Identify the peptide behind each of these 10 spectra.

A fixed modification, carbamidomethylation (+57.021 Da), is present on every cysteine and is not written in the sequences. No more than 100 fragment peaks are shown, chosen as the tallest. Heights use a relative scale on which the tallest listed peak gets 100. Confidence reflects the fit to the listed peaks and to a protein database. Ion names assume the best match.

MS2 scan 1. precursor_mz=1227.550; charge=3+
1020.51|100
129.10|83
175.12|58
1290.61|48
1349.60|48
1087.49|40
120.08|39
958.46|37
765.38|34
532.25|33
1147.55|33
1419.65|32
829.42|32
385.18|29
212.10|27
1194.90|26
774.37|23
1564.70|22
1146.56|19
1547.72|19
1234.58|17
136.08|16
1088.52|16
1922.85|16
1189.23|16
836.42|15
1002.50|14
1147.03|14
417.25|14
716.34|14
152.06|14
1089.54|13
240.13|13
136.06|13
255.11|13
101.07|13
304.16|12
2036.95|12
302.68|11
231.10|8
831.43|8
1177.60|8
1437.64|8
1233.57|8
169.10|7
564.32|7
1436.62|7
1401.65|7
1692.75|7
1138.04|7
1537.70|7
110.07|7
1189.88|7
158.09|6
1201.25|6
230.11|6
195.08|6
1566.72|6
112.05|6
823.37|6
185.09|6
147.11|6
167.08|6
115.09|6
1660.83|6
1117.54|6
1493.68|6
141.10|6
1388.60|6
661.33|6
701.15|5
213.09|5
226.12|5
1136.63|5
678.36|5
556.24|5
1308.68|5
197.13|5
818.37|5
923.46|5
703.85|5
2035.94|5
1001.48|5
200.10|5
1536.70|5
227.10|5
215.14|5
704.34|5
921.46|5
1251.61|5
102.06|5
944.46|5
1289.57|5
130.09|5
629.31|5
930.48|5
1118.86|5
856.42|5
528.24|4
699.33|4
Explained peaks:
immonium Q	101.07
immonium E	102.06
immonium F	120.08
y1-NH3	158.09
internal PS-H2O	167.08
y1	175.12
internal PS	185.09
internal AQ	200.10
internal QT-H2O	212.10
internal TE-H2O	213.09
internal QT	230.11
internal TE	231.10
y2	304.16
b3	385.18
y3	417.25
b4	532.25
y4	564.32
b5	629.31
y5-NH3	661.33
y5	678.36
b6	716.34
y6	765.38
y15-H3PO4 2+	774.37
y15 2+	823.37
b7	829.42
y7	836.42
y8	923.46
b8	958.46
y9-H2O	1002.50
y9	1020.51
b9	1087.49
y10-H3PO4	1089.54
y22-H3PO4 2+	1117.54
b20-H2O 2+	1138.04
y11-H3PO4	1146.56
b20 2+	1147.03
parent-H3PO4 3+	1194.90
y12-H3PO4	1233.57
b10	1234.58
y13-H3PO4	1290.61
b11	1349.60
y13	1388.60
y14-H3PO4	1419.65
b12	1436.62
b13	1493.68
a14	1536.70
a14 isotope	1537.70
y15-H3PO4	1547.72
b14	1564.70
y16-H3PO4	1660.83
b15	1692.75
b17	1922.85
b18	2035.94
b18 isotope	2036.95
Likeliest peptide: [+42.0106]-ADRFPSLEEFDSGAQTEIKEGSGS[+79.9663]PSASNFLER
Confidence: almost certain, 99%
Formula: C154H235N42O61P
Matched intensity: 69%
Organism: Neurospora crassa
Neutral mass: 3679.628 Da

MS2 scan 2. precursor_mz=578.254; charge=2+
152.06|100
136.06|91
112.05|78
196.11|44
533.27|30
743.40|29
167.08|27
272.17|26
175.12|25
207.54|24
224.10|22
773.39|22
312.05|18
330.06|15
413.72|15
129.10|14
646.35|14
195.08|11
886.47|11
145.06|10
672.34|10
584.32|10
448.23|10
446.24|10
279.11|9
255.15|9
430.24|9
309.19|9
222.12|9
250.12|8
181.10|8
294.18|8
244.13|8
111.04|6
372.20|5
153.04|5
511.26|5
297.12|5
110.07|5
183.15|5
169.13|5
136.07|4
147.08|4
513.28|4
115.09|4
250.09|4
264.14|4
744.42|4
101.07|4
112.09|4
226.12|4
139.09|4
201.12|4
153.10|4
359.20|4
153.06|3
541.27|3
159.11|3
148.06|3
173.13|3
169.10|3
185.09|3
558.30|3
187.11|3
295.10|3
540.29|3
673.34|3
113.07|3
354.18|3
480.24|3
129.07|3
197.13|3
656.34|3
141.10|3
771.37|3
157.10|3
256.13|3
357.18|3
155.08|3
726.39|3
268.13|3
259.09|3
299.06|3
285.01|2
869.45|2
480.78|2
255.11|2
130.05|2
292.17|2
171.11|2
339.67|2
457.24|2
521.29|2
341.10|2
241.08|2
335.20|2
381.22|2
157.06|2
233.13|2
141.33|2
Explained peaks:
immonium R-NH3	112.09
b2	145.06
y1	175.12
y2-NH3	255.15
y2	272.17
y3	359.20
y7 2+	372.20
y8-H3PO4 2+	413.72
y4	446.24
y9-H3PO4 2+	457.24
y5	533.27
y6	646.35
y7	743.40
Likeliest peptide: GSST[+79.9663]PLSSSPR
Confidence: highly likely, 95%
Formula: C43H75N14O21P
Matched intensity: 19%
Organism: Neurospora crassa
Neutral mass: 1154.493 Da

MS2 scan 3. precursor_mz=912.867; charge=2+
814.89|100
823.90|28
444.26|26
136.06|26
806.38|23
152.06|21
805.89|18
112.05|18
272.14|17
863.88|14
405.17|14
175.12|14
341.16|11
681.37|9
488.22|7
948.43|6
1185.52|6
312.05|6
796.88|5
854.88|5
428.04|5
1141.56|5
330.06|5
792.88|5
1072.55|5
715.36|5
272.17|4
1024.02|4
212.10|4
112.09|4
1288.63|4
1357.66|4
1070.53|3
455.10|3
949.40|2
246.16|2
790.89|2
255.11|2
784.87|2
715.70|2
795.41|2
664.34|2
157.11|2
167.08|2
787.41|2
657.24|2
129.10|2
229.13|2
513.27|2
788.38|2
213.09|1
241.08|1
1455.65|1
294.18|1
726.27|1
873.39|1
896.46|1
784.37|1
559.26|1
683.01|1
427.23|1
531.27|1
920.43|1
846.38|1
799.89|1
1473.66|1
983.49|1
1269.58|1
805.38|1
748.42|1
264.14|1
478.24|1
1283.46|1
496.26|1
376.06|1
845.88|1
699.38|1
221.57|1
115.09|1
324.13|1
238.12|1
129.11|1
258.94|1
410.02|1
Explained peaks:
immonium R-NH3	112.09
a1	129.11
y1-H2O	157.11
y1	175.12
y2-NH3	229.13
y2	246.16
b2-NH3	255.11
b2	272.14
b3-H3PO4	341.16
y4-NH3	427.23
y4	444.26
b4-H3PO4	488.22
y5-H3PO4	513.27
b5-H3PO4	559.26
b5	657.24
y7-H3PO4	681.37
b6-H2O	726.27
y8-H3PO4	795.41
parent-H3PO4 2+	863.88
y9-H3PO4	896.46
b9-H3PO4	948.43
y10-H3PO4	983.49
y12-H3PO4	1141.56
y13-H3PO4	1288.63
Likeliest peptide: RDS[+79.9663]FASSTNPAS[+79.9663]PTAR
Confidence: almost certain, 99%
Formula: C68H111N23O32P2
Matched intensity: 27%
Organism: Neurospora crassa
Neutral mass: 1823.719 Da

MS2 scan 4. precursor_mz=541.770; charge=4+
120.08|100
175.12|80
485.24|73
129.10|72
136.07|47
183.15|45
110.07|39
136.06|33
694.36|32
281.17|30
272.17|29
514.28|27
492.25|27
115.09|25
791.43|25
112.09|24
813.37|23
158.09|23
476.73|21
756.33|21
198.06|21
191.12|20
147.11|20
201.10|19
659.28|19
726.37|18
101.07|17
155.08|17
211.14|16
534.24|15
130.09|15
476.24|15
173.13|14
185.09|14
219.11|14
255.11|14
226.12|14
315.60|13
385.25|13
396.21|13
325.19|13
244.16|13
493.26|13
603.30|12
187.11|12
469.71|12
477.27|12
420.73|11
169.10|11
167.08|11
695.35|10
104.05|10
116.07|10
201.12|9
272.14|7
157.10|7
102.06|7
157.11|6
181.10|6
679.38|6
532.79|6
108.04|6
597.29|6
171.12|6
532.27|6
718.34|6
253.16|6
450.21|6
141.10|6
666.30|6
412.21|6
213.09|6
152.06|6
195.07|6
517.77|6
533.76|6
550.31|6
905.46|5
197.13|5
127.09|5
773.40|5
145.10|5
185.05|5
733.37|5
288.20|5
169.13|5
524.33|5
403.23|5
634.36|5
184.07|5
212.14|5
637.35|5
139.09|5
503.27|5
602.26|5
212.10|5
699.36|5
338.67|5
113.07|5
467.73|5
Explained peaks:
immonium Q	101.07
immonium R-NH3	112.09
immonium F	120.08
y1-H2O	129.10
y1-NH3	130.09
y1	147.11
a2	191.12
b2-H2O	201.10
b2	219.11
internal PIN	325.19
y8 2+	396.21
b8-H3PO4 2+	412.21
b9-H3PO4 2+	476.24
b4	503.27
y5	550.31
y6	637.35
y7	694.36
b7-H3PO4	726.37
y8-H2O	773.40
y8	791.43
y9	905.46
Likeliest peptide: FAQRPGS[+79.9663]PQPINPGSSSTKK
Confidence: almost certain, 99%
Formula: C90H147N28O32P
Matched intensity: 29%
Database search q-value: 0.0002
Organism: Neurospora crassa
Neutral mass: 2163.051 Da

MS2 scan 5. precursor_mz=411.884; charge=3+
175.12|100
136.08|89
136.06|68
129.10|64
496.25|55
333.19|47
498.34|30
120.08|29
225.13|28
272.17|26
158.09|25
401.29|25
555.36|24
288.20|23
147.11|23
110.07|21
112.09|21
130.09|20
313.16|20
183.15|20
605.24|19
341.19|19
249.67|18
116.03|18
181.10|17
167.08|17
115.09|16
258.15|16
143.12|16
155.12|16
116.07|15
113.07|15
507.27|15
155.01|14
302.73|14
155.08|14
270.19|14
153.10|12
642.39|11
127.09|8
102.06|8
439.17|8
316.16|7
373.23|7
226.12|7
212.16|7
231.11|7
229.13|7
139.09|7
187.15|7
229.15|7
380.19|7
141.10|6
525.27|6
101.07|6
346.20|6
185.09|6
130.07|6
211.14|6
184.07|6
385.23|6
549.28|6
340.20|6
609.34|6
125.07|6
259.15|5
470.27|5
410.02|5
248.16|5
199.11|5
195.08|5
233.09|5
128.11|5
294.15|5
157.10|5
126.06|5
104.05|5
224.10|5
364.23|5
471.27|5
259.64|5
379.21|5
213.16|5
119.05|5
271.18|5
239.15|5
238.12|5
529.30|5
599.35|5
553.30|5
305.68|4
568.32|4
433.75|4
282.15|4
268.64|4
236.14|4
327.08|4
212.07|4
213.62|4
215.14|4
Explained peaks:
a1	101.07
immonium R-NH3	112.09
b2-H2O 2+	120.08
y1-NH3	158.09
y1	175.12
b2-H2O	239.15
y4 2+	249.67
y2-H2O	270.19
y2-NH3	271.18
y2	288.20
y3	401.29
y4	498.34
y10 2+	553.30
y5	555.36
y6	642.39
Likeliest peptide: QKAS[+79.9663]PSGPIIR
Confidence: highly likely, 95%
Formula: C50H89N16O18P
Matched intensity: 24%
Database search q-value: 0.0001
Organism: Neurospora crassa
Neutral mass: 1232.630 Da

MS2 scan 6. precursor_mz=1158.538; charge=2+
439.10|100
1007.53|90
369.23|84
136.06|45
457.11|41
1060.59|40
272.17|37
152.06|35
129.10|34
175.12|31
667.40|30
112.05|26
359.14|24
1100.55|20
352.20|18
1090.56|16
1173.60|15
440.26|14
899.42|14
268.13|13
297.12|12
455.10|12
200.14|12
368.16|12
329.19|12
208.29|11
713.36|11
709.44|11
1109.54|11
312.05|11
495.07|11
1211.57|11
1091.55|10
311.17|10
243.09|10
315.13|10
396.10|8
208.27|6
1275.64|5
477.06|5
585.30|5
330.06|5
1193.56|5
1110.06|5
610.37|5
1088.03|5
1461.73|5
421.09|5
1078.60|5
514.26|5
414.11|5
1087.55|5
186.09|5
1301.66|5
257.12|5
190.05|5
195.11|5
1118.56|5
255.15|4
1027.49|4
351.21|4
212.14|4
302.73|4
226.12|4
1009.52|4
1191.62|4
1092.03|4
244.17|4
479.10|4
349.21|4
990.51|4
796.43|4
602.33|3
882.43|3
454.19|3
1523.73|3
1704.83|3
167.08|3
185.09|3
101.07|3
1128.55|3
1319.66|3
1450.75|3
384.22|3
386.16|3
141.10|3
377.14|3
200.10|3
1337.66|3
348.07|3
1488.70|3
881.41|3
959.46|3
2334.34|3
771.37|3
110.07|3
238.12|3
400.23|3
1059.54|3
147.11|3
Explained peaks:
immonium Q	101.07
y1	175.12
b2	200.14
y2-NH3	255.15
internal GQA	257.12
y2	272.17
internal EGQ-H2O	297.12
b3-H2O	311.17
internal EGQ	315.13
b3	329.19
y3-H2O	351.21
y3-NH3	352.20
y3	369.23
y4	440.26
b5	514.26
b6	585.30
y6	610.37
y7	667.40
b7	713.36
y8	796.43
b9-H2O	881.41
b9	899.42
y10-NH3	990.51
y10	1007.53
b11	1027.49
y11-H3PO4	1090.56
parent-H3PO4 2+	1109.54
b12	1128.55
y12-H3PO4	1191.62
b13-H3PO4	1211.57
y14-H3PO4	1319.66
y18-H3PO4	1704.83
Likeliest peptide: AKEGQAQGEGATT[+79.9663]PNEGGLAPPR
Confidence: almost certain, 98%
Formula: C92H151N30O38P
Matched intensity: 42%
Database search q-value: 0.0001
Organism: Neurospora crassa
Neutral mass: 2315.061 Da

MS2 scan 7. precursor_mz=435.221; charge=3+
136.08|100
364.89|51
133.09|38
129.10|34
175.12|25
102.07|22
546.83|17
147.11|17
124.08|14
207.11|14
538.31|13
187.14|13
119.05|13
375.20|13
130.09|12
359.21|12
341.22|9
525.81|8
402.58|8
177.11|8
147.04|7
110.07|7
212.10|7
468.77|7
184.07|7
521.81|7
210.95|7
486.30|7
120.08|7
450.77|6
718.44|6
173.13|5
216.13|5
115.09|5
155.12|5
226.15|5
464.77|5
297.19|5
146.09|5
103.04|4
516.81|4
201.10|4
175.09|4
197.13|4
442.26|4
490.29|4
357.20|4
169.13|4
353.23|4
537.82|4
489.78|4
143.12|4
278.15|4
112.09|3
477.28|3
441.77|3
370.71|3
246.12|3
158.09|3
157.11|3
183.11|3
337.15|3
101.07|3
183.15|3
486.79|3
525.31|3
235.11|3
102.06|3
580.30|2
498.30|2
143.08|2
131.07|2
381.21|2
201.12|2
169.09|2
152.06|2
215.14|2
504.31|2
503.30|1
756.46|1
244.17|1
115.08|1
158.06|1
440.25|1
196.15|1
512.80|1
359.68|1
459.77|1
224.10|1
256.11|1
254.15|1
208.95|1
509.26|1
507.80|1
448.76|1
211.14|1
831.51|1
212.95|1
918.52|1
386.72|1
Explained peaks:
y1-H2O	129.10
y1-NH3	130.09
immonium Y	136.08
y1	147.11
a2	207.11
b2	235.11
y2	278.15
y3-H2O	357.20
y3	375.20
y8-H3PO4 2+	450.77
b9-H3PO4 2+	464.77
y4	503.30
y10-H3PO4 2+	521.81
y7	831.51
Likeliest peptide: YAAS[+79.9663]ISKKPMK
Confidence: almost certain, 98%
Formula: C55H95N14O18PS
Matched intensity: 31%
Organism: Neurospora crassa
Neutral mass: 1302.641 Da

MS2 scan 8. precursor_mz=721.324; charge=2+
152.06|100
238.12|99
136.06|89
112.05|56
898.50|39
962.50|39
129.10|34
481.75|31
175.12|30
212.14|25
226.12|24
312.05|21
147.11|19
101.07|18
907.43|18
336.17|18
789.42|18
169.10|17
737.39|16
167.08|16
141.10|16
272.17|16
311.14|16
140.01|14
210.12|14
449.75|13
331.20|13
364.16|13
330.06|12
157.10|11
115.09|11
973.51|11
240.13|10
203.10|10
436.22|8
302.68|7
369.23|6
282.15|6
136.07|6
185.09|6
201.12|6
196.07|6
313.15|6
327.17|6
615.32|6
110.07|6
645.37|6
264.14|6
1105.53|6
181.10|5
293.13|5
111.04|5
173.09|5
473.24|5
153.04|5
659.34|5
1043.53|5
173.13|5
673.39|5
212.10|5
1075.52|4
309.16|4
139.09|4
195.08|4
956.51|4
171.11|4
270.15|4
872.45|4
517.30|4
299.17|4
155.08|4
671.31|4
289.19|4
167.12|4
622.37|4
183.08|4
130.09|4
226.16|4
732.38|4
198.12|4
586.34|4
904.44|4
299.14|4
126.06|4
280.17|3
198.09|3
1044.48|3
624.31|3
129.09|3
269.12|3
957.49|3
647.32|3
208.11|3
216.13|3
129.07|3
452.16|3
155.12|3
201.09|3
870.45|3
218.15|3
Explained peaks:
immonium Q	101.07
y1-H2O	129.10
y1-NH3	130.09
y1	147.11
y2-NH3	201.12
y2	218.15
y3	289.19
b4-H3PO4	311.14
y4	436.22
y9-CH4SO 2+	449.75
y9-NH3 2+	473.24
y9 2+	481.75
y7-CH4SO	673.39
y7	737.39
y9-CH4SO	898.50
y9	962.50
Likeliest peptide: GSS[+79.9663]PAPQSTLM[+15.9949]AAK
Confidence: highly likely, 85%
Other possibilities: another sequence or form (less likely, 15%)
Formula: C56H97N16O24PS
Matched intensity: 22%
Organism: Neurospora crassa
Neutral mass: 1440.633 Da

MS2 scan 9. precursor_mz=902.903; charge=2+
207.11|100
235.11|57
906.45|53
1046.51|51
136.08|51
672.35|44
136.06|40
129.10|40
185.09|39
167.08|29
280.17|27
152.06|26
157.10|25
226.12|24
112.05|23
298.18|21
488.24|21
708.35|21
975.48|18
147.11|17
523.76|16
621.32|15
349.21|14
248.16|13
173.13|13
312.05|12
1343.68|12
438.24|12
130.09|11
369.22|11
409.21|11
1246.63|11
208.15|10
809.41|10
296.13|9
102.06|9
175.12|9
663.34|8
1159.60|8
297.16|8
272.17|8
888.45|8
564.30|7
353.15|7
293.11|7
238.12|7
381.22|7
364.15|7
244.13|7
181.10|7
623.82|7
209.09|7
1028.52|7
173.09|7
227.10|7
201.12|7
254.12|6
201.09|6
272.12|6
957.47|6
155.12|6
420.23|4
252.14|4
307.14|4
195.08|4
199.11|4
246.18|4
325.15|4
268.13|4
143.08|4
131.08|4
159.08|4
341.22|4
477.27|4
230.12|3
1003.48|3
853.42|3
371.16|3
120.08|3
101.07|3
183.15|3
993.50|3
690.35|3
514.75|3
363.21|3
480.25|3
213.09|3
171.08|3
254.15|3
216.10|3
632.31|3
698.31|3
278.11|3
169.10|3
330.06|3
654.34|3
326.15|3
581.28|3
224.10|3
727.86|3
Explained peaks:
immonium Q	101.07
immonium E	102.06
y1-H2O	129.10
y1-NH3	130.09
immonium Y	136.08
y1	147.11
internal PS-CO	157.10
internal PS-H2O	167.08
internal SL-CO	173.13
internal PT-H2O	181.10
internal PS	185.09
internal PT	199.11
internal SL	201.12
a2	207.11
internal EP-H2O	209.09
internal SQ	216.10
internal EP	227.10
internal QT	230.12
b2	235.11
y2	248.16
internal PSL-H2O	280.17
internal YE	293.11
internal PSL	298.18
y3	349.21
b3	364.15
internal PSLA	369.22
y4	477.27
y10-H3PO4 2+	488.24
y11-H3PO4 2+	523.76
y5	564.30
y6	621.32
y13-H3PO4 2+	623.82
y14-H3PO4 2+	672.35
y7-H2O	690.35
y7	708.35
y8	809.41
y9-H2O	888.45
y9	906.45
y10-H3PO4	975.48
y11-H3PO4	1046.51
y12-H3PO4	1159.60
y13-H3PO4	1246.63
y14-H3PO4	1343.68
Likeliest peptide: AYEPSLAS[+79.9663]PTSGSQTTK
Confidence: almost certain, 99%
Formula: C73H118N19O32P
Matched intensity: 69%
Organism: Neurospora crassa
Neutral mass: 1803.791 Da

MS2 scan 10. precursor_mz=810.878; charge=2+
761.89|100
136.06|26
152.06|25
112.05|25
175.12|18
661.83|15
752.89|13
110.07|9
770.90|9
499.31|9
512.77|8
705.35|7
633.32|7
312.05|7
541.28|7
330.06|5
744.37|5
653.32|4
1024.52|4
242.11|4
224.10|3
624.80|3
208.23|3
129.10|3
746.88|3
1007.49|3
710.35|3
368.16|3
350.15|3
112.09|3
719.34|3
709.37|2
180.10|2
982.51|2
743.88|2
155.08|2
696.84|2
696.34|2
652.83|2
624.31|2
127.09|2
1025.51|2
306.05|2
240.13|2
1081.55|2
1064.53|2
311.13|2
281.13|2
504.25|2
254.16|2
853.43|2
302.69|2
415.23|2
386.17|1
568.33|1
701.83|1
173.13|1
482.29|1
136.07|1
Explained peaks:
immonium R-NH3	112.09
internal GP-CO	127.09
internal GP	155.08
a2	173.13
y1	175.12
internal SGP-H2O	224.10
b3-H2O	240.13
internal SGP	242.11
internal PGGSS	386.17
y4-NH3	482.29
y4	499.31
y11-H3PO4 2+	512.77
y12-H3PO4 2+	541.28
y5-H3PO4	568.33
y14-H3PO4 2+	633.32
b8	653.32
y15-H3PO4 2+	661.83
y15-H2O 2+	701.83
y16-H3PO4 2+	705.35
b9	710.35
y6-H2O	719.34
parent-H3PO4 2+	761.89
y11-H3PO4	1024.52
y12-H3PO4	1081.55
Likeliest peptide: LSGPSGPGGSSAS[+79.9663]PARR
Confidence: highly likely, 90%
Formula: C62H106N23O26P
Matched intensity: 53%
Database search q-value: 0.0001
Organism: Neurospora crassa
Neutral mass: 1619.741 Da

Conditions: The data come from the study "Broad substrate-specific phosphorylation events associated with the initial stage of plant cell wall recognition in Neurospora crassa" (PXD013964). The origin of the sample is Neurospora crassa. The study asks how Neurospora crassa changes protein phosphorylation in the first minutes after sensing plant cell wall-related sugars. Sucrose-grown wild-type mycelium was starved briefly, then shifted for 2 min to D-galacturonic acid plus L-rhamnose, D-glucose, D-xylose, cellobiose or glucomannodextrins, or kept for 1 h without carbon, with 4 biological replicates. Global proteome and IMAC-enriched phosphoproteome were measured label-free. The digestion used trypsin. The mass spectrometer was Q Exactive.